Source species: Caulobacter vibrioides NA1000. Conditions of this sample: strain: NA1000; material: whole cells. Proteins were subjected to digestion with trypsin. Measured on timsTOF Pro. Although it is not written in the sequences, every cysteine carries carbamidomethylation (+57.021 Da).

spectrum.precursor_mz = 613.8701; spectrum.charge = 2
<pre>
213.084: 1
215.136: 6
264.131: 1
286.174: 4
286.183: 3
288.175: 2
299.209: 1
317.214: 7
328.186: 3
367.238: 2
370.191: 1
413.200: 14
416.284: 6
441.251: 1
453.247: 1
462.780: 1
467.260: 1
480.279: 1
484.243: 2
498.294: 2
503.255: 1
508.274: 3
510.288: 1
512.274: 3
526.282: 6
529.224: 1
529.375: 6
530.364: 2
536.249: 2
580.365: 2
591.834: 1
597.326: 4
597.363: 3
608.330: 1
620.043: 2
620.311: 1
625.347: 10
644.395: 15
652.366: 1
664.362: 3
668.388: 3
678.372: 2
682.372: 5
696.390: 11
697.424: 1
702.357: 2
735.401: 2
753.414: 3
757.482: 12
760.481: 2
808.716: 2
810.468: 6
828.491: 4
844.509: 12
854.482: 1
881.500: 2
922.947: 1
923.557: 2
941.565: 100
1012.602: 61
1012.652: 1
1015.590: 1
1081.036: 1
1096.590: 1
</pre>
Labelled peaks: {"y3 +GKI": 317.214, "y4 +V": 416.284, "y5 +L": 529.375, "y6 +D": 644.395, "y7 +L": 757.482, "y8 +S": 844.509, "y9 +P": 941.565, "y10 +A": 1012.602, "b2 +TL": 215.136, "b3 +A": 286.174, "y9-H2O": 923.557, "y9-NH3^2": 462.780, "y10-NH3^2": 498.294, "internal DLV": 328.186, "internal PSLD": 413.200, "internal PSLDL": 526.282}
Best match: TLAPSLDLVGKI
Reliability: confident
Mods: none; Calculated mass: 1225.7282 Da; Source protein: Alkyl hydroperoxide reductase C (CCNA_03012, A0A0H3CDP2); Protein positions: 176-187; Taxon: Caulobacter vibrioides; Residues whose order the peaks leave open: T1-L2, G10-I12